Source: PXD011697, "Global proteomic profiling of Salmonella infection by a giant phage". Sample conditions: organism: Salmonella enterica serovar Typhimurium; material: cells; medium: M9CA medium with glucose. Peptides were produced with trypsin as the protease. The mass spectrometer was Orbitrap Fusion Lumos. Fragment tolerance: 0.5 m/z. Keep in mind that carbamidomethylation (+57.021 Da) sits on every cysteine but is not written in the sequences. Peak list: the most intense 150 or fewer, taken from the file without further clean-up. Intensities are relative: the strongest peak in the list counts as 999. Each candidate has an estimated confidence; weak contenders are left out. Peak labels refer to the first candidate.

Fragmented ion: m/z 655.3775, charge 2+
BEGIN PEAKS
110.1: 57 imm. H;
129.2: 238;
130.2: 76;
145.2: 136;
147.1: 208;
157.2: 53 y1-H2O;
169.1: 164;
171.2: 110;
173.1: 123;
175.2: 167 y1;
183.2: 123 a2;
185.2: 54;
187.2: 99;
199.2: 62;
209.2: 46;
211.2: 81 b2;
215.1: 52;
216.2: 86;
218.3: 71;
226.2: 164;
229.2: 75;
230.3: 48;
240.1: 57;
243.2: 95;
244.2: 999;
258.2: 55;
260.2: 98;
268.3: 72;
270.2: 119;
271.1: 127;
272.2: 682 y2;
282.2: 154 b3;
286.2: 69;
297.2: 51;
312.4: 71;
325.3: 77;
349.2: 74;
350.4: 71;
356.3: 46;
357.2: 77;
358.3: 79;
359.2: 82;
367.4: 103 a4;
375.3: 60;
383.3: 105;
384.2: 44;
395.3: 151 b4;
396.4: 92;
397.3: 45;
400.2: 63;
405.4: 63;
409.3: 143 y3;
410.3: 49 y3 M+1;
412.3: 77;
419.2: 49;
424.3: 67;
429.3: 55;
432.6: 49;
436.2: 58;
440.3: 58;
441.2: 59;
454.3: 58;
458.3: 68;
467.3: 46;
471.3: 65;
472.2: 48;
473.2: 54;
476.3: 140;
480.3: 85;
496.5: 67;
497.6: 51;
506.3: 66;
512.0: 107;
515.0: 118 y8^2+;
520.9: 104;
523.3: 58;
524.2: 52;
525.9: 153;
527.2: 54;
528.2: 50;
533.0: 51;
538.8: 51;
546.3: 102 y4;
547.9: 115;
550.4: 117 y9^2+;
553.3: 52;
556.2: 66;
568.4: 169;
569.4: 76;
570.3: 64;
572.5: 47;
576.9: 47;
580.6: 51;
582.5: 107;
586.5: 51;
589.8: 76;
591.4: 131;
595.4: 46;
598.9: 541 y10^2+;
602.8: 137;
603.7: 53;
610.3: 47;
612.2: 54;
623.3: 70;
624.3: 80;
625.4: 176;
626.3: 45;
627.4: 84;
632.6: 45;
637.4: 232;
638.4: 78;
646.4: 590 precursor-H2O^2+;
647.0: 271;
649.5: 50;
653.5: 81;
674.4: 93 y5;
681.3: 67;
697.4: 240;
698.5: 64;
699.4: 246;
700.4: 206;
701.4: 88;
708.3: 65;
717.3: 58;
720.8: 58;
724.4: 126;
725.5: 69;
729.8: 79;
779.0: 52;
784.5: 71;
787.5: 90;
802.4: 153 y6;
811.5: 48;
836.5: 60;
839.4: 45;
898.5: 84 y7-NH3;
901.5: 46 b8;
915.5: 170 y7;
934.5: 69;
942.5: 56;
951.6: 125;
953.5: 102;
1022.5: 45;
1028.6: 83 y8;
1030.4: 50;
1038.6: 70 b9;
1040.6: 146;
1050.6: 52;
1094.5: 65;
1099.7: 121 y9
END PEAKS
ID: LPALLQQHHPR
Est. probability: 0.99
Molecular formula: C59H96N20O14 | Bonds covered: 10 of 10 | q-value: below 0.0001 | Measured neutral mass: 1308.740 Da | Order not fixed by the main ion series: none